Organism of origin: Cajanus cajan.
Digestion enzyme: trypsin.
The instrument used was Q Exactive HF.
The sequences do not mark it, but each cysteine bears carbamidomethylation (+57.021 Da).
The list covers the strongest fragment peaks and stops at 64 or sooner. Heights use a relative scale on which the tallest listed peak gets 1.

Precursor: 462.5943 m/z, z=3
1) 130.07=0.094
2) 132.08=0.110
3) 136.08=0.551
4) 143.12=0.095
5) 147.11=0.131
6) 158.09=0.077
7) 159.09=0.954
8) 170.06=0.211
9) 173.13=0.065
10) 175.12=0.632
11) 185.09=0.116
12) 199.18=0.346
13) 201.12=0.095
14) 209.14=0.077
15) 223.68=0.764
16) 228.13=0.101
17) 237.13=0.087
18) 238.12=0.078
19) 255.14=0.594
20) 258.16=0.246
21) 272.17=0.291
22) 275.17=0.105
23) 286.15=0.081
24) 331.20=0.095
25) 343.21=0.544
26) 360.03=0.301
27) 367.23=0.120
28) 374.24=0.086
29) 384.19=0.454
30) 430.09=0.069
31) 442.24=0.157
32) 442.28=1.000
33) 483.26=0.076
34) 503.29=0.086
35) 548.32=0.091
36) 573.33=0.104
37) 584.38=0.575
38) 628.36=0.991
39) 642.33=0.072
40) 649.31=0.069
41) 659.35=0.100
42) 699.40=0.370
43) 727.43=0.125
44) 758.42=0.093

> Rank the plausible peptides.
  KFPSAQVWVAPR, very strong, 99%

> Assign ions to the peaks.
442.28 y4+
628.36 y5+
159.09 Imm-W
175.12 y1+
255.14 y2-NH3+
343.21 y3+
384.19 internal-PSAQ
272.17 y2+
258.16 b2-H2O+
442.24 b4-H2O+
727.43 y6+
185.09 internal-PS
228.13 internal-QV
659.35 b6+
758.42 b7+
286.15 internal-VW
158.09 y1-NH3+
483.26 internal-PSAQV
642.33 b6-NH3+
Probably co-isolated: IIDPLVGAK, charge 2, m/z 463.29; its peaks: y1+ 147.11, y3+ 275.17, y4+ 374.24, y6+ 584.38, y7+ 699.40